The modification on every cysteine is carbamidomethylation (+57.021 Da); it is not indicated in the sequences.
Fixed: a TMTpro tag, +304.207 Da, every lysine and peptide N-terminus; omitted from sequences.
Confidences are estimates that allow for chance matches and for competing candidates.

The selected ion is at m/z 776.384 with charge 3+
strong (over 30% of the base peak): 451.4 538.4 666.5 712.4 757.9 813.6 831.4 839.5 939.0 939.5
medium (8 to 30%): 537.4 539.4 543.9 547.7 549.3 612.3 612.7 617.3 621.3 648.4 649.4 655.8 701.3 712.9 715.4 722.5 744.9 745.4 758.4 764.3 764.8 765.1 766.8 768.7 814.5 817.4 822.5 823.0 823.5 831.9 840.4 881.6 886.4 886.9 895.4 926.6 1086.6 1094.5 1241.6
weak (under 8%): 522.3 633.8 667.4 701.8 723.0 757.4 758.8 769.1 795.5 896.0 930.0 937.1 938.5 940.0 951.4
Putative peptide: N(deam)GSDCPGTFCLFQSK
Conf.: 0.95
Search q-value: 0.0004; Residues whose order the peaks leave open: N1-C5, P6-T8
What each peak is: {"451.4": "y1", "538.4": "y2", "666.5": "y3", "813.6": "y4", "926.6": "y5", "1086.6": "y6", "543.9": "y6^2+", "617.3": "y7^2+", "744.9": "y10^2+", "839.5": "b5", "1094.5": "b8", "547.7": "b8^2+", "1241.6": "b9", "621.3": "b9^2+", "701.3": "b10^2+", "757.9": "b11^2+", "831.4": "b12^2+", "895.4": "b13^2+", "939.0": "b14^2+", "795.5": "y4-H2O", "930.0": "b14-H2O^2+", "822.5": "b12-H2O^2+ or b5-NH3", "539.4": "y2 iso1", "667.4": "y3 iso1", "814.5": "y4 iso1", "840.4": "b5 iso1"}

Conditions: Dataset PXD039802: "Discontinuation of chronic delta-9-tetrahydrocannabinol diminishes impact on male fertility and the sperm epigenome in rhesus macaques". Biological source: Macaca mulatta. Sample details: run type: fraction series; material: seminal fluid; mixed conditions: pre-THC, moderate THC, heavy THC and post-discontinuation samples plus pooled reference. Digestion of the proteins employed trypsin. Acquired on Orbitrap Fusion. Low-resolution MS/MS; allow 0.5 m/z on fragment masses.